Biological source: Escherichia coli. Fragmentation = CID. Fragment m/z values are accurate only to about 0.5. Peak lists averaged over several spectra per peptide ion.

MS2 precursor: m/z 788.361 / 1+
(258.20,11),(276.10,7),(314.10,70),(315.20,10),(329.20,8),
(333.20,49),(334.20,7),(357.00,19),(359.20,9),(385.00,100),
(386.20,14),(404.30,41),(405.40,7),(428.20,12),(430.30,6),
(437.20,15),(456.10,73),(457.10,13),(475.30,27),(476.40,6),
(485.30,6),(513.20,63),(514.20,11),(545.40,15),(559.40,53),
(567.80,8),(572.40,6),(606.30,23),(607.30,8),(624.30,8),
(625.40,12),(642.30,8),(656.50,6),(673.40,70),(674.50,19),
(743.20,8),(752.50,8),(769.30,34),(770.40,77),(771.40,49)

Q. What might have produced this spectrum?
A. Q(-17.03)AMAAGEK (99%)

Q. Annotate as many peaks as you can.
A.
y2-H2O+	258.20
b3+	314.10
y3+	333.20
y4+	404.30
y4+ 13C	405.40
a5+	428.20
b5+	456.10
b5+ 13C	457.10
y5+	475.30
y5+ 13C	476.40
b6+	513.20
b6+ 13C	514.20
y6+	606.30
y6+ 13C	607.30
b7-H2O+	624.30
b7+	642.30
precursor-H2O+	770.40

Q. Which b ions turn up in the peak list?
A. b3, b5, b6 and b7.